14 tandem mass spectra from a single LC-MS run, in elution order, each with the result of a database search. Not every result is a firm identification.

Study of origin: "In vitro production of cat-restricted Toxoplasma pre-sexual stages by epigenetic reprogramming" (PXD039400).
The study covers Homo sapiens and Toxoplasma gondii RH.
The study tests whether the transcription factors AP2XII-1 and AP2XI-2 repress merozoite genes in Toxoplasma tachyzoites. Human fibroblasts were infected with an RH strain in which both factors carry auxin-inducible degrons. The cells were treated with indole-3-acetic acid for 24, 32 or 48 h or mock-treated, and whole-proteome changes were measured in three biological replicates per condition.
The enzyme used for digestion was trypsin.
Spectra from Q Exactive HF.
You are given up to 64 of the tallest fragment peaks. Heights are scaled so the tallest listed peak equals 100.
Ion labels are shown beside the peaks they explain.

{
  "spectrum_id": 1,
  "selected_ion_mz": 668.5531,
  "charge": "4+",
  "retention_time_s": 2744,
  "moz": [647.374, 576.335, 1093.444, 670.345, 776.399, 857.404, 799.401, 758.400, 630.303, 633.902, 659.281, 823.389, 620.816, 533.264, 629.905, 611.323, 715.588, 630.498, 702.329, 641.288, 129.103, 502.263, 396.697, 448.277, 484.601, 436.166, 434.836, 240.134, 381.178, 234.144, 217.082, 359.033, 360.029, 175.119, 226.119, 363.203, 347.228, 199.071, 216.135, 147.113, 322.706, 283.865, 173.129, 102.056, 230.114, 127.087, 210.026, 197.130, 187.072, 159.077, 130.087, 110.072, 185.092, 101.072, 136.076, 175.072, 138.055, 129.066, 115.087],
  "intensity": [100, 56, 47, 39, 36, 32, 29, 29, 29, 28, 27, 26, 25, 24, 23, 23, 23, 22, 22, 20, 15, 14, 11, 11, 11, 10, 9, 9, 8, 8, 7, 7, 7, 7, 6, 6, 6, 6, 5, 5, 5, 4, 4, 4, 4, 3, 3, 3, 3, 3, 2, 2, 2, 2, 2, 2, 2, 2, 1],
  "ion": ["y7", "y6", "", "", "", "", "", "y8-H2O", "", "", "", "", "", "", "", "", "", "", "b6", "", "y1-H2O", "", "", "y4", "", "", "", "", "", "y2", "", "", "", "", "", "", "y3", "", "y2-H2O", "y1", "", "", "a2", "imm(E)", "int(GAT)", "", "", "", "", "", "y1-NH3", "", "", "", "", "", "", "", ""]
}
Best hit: LSKEDEC[Carbamidomethyl]TEN[Deamidated]GKETDSAEAGATISK (0.90)
Formula: C106H175N29O49S; Explained intensity: 31%; Bonds covered: 7 of 24; Neutral mass: 2670.183 Da; Order not shown by the fragments: L1-E6, C7-E18, G20-A21

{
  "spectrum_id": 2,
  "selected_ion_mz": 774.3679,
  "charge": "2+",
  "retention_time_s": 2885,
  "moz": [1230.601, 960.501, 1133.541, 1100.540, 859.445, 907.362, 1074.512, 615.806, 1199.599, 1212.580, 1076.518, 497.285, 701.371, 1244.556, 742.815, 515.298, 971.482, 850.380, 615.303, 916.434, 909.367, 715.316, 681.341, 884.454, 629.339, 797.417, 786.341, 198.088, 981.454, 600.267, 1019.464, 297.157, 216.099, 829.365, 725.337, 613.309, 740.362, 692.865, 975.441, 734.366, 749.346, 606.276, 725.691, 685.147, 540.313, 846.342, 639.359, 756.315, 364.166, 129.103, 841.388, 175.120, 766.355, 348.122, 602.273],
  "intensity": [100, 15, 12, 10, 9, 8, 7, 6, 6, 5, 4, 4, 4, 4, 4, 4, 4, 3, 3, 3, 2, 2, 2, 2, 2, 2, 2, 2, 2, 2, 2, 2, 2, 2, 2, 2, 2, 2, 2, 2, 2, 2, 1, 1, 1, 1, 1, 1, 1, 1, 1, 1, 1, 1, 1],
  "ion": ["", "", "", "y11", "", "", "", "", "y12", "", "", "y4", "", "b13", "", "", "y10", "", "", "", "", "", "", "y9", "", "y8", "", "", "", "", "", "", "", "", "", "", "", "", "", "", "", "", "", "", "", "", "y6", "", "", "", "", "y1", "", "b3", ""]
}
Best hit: SMEVESSSAAAPPQR picked at isotope +1 (0.90)
Formula: C62H103N19O25S; Explained intensity: 13%; Bonds covered: 9 of 14; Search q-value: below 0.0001; Neutral mass: 1546.721 Da (M+1 peak); Order not shown by the fragments: S1-E3, S8-A9

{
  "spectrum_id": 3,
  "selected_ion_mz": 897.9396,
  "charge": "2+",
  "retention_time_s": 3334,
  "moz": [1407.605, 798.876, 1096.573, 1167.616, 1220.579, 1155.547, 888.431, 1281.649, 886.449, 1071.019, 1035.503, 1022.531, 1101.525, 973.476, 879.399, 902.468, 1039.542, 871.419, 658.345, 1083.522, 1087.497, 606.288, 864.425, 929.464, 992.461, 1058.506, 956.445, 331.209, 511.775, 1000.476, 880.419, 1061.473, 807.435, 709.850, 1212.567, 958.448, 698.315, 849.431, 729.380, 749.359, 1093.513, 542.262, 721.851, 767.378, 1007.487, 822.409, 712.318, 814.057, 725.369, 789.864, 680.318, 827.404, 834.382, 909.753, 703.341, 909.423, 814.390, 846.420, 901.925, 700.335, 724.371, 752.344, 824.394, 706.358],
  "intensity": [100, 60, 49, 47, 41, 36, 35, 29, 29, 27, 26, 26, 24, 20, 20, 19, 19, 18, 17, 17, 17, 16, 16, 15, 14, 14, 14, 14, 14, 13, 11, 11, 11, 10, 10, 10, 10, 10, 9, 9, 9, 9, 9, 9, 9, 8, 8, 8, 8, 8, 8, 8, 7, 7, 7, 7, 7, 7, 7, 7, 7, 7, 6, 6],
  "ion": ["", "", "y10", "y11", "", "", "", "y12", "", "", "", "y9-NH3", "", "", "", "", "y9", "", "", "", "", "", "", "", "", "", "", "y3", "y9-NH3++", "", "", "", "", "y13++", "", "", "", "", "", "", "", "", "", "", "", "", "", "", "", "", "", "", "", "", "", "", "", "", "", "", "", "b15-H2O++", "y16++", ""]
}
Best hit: FN[Deamidated]GGHNAGHTLEIDGVR (0.40); alternatively FNGGHNAGHTLEIDGVR picked at isotope +1 (0.40); alternatively something unlisted (0.20)
Neutral mass: 1793.865 Da

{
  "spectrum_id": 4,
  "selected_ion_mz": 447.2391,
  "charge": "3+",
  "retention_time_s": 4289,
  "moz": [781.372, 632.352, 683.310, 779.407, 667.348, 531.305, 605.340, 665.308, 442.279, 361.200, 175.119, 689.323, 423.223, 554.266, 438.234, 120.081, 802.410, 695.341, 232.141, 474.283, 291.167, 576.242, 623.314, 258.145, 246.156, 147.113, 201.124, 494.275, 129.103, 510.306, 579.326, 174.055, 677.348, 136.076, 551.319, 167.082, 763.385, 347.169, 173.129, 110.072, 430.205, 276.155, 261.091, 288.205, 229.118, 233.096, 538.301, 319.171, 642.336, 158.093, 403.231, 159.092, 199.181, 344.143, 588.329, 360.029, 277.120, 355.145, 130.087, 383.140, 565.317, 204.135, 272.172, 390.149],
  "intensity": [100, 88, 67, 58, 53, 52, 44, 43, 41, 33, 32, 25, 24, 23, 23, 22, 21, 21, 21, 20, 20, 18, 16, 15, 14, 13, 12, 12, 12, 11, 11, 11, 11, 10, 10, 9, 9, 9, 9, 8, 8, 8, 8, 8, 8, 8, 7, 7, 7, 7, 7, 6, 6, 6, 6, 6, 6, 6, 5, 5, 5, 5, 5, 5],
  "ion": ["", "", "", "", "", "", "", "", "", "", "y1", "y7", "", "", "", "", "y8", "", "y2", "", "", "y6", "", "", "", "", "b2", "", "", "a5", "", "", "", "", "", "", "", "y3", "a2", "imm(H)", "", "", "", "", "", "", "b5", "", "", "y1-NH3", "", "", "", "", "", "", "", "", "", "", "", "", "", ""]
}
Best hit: ISSLHLIGGDN[Deamidated]GR (0.90)
Formula: C56H94N18O20; Explained intensity: 15%; Bonds covered: 7 of 12; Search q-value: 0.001; Neutral mass: 1338.695 Da; Order not shown by the fragments: I1-S2, S3-H5, G8-D10

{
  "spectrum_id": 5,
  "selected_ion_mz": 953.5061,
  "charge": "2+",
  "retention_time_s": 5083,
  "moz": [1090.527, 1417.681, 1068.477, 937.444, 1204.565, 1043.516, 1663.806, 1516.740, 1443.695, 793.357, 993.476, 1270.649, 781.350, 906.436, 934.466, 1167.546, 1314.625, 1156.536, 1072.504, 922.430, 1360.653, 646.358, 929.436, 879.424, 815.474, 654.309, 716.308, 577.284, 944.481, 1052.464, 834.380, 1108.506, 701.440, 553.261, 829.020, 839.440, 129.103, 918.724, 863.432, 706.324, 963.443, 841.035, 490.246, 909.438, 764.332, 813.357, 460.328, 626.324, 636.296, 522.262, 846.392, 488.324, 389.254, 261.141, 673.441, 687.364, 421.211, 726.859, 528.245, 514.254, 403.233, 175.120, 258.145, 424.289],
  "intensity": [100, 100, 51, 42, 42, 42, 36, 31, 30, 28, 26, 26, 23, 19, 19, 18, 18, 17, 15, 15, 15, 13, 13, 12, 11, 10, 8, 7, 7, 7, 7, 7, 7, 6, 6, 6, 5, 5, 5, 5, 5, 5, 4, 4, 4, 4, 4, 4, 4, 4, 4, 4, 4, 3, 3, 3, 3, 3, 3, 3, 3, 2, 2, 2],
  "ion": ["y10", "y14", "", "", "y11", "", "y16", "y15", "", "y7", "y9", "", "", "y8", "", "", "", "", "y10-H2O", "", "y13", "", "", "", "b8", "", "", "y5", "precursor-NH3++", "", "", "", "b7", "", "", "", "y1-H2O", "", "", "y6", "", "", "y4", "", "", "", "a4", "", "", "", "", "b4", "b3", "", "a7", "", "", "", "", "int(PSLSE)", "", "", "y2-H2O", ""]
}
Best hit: KIFVGGVNPSLSESDVEK picked at isotope +1 (0.99)
Formula: C84H137N21O29; Explained intensity: 51%; Bonds covered: 12 of 17; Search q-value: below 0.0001; Neutral mass: 1904.998 Da (M+1 peak); Order not shown by the fragments: K1-I2, G6-V7, D15-K18

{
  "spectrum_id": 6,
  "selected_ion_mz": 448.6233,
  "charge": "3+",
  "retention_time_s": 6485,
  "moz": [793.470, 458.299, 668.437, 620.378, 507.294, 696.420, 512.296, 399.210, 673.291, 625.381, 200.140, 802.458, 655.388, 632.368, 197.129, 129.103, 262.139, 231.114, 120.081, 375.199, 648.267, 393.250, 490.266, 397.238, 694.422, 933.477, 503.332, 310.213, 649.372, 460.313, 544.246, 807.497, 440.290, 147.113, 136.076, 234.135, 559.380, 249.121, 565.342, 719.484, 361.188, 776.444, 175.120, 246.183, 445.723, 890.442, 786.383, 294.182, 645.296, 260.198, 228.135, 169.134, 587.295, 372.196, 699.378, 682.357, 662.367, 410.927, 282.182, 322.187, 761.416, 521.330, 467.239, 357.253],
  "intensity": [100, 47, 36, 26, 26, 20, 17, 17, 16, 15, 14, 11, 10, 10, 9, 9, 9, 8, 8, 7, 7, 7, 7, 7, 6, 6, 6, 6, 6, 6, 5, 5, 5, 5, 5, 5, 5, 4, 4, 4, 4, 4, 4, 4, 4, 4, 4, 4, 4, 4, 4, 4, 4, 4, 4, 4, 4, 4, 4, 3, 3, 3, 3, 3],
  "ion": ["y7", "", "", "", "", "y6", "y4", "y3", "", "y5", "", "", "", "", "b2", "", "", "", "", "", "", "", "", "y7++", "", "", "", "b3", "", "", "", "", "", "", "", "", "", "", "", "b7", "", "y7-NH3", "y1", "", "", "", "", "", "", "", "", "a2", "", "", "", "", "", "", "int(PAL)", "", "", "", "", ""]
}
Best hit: [Delta:H(2)C(2)]-LGLLKPALIHSR (0.90)
Explained intensity: 34%; Bonds covered: 8 of 11; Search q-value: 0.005; Neutral mass: 1342.848 Da; Order not shown by the fragments: L1-G2, L4-K5, H10-S11

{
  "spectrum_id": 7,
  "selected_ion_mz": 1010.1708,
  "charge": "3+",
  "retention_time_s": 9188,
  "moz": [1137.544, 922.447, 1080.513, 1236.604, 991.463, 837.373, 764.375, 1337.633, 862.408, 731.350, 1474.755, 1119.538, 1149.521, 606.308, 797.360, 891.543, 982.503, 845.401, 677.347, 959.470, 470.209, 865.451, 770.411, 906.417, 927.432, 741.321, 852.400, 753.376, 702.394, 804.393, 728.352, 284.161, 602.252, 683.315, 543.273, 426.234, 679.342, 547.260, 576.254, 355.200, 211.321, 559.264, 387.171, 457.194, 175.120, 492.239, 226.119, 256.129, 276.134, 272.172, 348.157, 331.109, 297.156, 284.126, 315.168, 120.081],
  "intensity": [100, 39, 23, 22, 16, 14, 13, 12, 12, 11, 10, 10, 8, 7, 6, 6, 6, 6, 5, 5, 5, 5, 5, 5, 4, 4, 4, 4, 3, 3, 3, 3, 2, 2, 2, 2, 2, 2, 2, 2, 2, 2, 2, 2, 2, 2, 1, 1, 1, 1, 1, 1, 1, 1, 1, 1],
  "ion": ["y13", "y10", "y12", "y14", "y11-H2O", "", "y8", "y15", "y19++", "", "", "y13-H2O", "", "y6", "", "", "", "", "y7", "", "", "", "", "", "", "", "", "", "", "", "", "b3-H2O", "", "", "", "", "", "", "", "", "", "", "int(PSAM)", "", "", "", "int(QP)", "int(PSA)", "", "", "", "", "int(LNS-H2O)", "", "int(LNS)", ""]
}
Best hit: STLLNSLTATSSQPSAMTVGASGTSAGTDSVK picked at isotope +1 (0.85); alternatively something unlisted (0.15)
Formula: C123H211N35O51S; Explained intensity: 64%; Bonds covered: 9 of 31; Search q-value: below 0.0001; Neutral mass: 3027.491 Da (M+1 peak); Order not shown by the fragments: S1-Q13, P14-M17, A21-S22, G23-T24, G27-K32

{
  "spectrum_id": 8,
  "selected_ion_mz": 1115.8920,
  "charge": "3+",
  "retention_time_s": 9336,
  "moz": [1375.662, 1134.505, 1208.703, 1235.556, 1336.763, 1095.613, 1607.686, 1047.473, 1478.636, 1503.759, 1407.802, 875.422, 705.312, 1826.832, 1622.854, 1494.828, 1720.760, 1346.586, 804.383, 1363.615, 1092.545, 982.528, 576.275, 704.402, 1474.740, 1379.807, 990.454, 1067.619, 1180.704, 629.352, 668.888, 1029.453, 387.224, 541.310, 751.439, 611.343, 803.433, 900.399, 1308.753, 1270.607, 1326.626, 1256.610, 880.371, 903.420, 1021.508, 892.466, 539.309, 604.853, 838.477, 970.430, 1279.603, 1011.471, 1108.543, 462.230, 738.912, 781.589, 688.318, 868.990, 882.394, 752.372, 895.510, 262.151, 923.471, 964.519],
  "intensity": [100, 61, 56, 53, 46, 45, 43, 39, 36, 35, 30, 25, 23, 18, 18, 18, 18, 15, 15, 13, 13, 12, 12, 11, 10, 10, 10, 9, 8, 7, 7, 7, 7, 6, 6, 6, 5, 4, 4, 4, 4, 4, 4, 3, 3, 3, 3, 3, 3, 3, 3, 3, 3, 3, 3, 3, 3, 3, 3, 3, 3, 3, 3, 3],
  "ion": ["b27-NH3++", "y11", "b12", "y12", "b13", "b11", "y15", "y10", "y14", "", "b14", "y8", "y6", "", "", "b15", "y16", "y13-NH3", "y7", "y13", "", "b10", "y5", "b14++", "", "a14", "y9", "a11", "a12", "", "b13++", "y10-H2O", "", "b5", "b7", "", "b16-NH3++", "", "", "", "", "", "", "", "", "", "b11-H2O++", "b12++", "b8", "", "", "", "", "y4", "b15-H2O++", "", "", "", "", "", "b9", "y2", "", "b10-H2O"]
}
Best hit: AALERPLSGSLLQASQLEDQTSGDAVENAESR picked at isotope +3 (0.98)
Formula: C137H228N42O55; Explained intensity: 81%; Bonds covered: 24 of 31; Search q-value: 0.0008; Neutral mass: 3344.654 Da (M+3 peak); Order not shown by the fragments: A1-R5, P6-L7, A29-E30, S31-R32

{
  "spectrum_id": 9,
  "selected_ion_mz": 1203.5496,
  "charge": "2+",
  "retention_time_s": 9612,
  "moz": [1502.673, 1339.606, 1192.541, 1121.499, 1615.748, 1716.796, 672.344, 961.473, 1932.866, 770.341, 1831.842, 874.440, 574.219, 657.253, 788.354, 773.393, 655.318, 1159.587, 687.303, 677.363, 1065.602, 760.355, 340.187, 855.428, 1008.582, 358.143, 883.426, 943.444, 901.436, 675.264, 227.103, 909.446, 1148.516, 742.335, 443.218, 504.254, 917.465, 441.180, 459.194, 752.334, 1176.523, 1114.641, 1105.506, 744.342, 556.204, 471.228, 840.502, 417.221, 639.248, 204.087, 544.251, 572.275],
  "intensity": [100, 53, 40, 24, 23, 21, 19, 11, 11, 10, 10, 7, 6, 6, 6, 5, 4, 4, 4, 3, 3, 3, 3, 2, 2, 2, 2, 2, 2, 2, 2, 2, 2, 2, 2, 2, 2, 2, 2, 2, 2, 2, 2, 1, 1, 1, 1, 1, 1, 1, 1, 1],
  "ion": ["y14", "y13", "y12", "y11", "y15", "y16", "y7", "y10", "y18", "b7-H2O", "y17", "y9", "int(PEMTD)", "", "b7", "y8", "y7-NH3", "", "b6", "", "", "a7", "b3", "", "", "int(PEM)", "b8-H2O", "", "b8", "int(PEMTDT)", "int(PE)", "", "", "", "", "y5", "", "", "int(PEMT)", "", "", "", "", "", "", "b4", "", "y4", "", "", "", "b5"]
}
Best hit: LPEMTDTIYFAC[Carbamidomethyl]STTPASGANR picked at isotope +3 (0.90)
Formula: C102H159N27O36S2; Explained intensity: 89%; Bonds covered: 15 of 21; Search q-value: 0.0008; Neutral mass: 2405.085 Da (M+3 peak); Order not shown by the fragments: L1-E3, P16-A17, G19-R22

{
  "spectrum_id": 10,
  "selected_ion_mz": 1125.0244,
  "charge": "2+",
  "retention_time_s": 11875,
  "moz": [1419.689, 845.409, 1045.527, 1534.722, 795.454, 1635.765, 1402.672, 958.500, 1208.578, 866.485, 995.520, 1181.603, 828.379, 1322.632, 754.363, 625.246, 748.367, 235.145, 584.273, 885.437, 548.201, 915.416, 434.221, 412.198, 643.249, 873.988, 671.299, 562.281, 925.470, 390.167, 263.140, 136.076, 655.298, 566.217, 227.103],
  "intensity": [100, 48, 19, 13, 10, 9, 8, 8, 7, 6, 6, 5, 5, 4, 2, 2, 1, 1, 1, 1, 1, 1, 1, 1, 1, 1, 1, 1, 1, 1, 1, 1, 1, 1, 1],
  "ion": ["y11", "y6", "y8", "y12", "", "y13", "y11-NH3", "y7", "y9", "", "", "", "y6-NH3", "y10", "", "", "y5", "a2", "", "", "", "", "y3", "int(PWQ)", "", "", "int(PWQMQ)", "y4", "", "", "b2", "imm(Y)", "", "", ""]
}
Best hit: VYSDFTDPNYSLPWQMQR picked at isotope +2 (0.99)
Formula: C102H143N25O31S; Explained intensity: 84%; Bonds covered: 12 of 17; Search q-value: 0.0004; Neutral mass: 2248.034 Da (M+2 peak); Order not shown by the fragments: V1-Y2, S3-F5, M16-R18

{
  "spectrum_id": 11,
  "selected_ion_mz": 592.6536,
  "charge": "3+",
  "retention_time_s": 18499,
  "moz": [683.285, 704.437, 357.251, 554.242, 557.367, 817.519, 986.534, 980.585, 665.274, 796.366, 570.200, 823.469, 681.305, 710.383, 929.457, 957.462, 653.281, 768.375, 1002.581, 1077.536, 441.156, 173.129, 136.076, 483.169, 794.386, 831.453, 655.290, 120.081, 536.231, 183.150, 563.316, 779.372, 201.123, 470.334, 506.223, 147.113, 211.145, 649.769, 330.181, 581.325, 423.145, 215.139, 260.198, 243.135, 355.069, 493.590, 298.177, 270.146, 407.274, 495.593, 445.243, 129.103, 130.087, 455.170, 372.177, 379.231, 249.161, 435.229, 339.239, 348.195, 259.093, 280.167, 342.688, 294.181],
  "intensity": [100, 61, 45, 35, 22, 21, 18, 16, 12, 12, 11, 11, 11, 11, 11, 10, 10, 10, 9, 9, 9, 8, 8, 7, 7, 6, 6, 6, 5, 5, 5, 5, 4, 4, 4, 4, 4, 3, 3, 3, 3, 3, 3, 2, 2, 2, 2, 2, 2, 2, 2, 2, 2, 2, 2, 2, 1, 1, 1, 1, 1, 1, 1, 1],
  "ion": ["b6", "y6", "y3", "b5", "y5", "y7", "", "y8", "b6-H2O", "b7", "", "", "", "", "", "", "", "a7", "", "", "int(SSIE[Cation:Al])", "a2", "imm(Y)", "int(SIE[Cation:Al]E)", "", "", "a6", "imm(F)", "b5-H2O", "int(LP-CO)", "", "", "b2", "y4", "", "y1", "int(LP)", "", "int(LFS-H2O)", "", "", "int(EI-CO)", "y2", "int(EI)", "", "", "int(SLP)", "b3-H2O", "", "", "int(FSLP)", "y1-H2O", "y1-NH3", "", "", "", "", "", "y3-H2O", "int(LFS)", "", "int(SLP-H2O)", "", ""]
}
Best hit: ISSIEEIYLFSLPIK with an aluminium ion in place of three protons (+23.958 Da); the site is not settled (0.85); alternatively something unlisted (0.15)
Neutral mass: 1774.939 Da

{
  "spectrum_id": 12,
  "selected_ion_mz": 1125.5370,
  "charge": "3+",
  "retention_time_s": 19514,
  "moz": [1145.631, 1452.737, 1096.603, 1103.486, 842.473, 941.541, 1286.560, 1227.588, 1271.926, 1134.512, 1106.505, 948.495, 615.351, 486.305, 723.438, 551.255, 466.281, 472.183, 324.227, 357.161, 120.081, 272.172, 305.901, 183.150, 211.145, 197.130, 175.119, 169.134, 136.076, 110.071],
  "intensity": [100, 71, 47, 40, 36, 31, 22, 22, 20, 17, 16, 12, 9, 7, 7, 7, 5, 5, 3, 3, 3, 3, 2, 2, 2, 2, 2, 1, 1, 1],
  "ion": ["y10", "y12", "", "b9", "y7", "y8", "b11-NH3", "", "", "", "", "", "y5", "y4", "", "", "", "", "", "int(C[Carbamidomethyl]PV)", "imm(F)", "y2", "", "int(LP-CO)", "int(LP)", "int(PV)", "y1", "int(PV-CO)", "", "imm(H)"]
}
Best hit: FLEEDHGFQVTFC[Carbamidomethyl]PVDC[Carbamidomethyl]FGFVNLETLPR picked at isotope +1 (0.90)
Formula: C154H221N37O45S2; Explained intensity: 67%; Bonds covered: 9 of 27; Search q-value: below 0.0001; Neutral mass: 3373.589 Da (M+1 peak); Order not shown by the fragments: F1-Q9, V10-D16, C17-F18, G19-F20, N22-L23, T25-L26

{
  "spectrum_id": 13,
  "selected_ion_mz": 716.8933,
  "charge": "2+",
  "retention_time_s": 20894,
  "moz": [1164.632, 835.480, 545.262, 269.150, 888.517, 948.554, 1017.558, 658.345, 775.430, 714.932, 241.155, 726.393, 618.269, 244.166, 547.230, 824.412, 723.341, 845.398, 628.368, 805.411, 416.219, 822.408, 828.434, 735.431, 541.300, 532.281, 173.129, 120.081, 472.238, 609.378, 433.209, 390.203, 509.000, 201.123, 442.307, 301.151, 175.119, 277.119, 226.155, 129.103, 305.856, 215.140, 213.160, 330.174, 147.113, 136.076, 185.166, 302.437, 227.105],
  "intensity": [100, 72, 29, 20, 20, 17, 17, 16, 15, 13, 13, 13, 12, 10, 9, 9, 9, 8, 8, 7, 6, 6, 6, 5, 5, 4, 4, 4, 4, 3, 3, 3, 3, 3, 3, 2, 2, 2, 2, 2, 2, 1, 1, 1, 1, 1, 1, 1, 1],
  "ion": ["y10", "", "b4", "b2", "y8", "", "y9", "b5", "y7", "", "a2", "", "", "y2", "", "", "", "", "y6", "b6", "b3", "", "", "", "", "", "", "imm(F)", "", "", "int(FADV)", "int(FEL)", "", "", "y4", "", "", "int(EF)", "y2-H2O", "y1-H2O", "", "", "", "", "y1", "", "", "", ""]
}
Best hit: [Delta:H(2)C(2)]-IEFELFADVVPK (0.85); alternatively something unlisted (0.15)
Explained intensity: 56%; Bonds covered: 8 of 11; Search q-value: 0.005; Neutral mass: 1431.772 Da; Order not shown by the fragments: I1-E2, A7-D8

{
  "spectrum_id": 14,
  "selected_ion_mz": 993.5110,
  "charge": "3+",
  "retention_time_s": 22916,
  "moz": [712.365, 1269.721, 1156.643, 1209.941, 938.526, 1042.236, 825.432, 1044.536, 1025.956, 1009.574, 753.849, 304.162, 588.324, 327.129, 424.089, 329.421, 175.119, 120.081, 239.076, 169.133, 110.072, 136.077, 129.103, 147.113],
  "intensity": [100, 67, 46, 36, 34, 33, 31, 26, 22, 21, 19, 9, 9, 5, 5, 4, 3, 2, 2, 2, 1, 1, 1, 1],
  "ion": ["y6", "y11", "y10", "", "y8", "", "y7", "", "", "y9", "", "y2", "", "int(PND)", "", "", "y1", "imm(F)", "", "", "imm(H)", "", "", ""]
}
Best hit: NSPNDLM[Oxidation]LMADAPAHLLFALLPPVDER picked at isotope +2 (0.55); alternatively NSPNDLMLM[Oxidation]ADAPAHLLFALLPPVDER picked at isotope +2 (0.35); alternatively something unlisted (0.10)
Neutral mass: 2977.511 Da (M+2 peak)